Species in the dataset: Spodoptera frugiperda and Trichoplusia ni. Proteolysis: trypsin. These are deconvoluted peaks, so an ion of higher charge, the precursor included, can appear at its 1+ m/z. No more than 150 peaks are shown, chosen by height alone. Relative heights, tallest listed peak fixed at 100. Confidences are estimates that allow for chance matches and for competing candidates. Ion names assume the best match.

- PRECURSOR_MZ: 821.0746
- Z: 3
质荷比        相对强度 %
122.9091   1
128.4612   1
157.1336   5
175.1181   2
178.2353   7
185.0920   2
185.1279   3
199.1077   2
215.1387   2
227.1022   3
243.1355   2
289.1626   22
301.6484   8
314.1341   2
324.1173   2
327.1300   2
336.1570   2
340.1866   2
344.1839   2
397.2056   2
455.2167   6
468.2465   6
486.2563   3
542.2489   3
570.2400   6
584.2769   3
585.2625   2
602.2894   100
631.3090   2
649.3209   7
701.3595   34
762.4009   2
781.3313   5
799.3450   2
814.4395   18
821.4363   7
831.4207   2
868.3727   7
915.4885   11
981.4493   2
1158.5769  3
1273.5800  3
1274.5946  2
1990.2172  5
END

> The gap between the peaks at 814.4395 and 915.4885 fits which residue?
Here the gap is 101.0490, a match for threonine (T) with its residue mass of 101.0477.

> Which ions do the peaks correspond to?
175.1181  y1 +R
289.1626  y3 +GG
602.2894  y6 +PTD
301.6484  y6++
701.3595  y7 +V
814.4395  y8 +L
915.4885  y9 +T
1158.5769  y11 +DQ
185.1279  b2 +AL
486.2563  b5 +ETA
649.3209  b6 +Y
762.4009  b7 +L
584.2769  y6-H2O
585.2625  y6-NH3
397.2056  b4-H2O
468.2465  b5-H2O
631.3090  b6-H2O
831.4207  b8-H2O
157.1336  a2
185.0920  int(SP)
199.1077  int(PT)
215.1387  int(TL)
227.1022  int(PE)
243.1355  int(LE)
314.1341  int(SPE)
336.1570  int(TAY)
340.1866  int(PEL)
344.1839  int(LET)
455.2167  int(PELD)
570.2400  int(PELDD)

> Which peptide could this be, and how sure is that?
  ALETAYLSPELDDQTLVPTDGGR, probability 99%